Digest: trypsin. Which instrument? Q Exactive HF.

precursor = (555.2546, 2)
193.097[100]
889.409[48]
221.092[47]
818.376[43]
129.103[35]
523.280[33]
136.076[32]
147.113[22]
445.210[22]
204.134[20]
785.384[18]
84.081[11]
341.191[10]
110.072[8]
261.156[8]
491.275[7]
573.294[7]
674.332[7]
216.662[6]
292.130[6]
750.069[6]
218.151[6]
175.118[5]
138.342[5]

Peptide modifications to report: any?
No modification to report.

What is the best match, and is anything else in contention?
GYAGEQYHGK [secure, 99%]

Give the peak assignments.
mz,ion
147.113,y1
204.134,y2
341.191,y3
818.376,y7
889.409,y8
445.210,y8(2+)
221.092,b2
292.130,b3
129.103,y1-H2O
193.097,a2
84.081,imm(K-NH3)
110.072,imm(H)
136.076,imm(Y)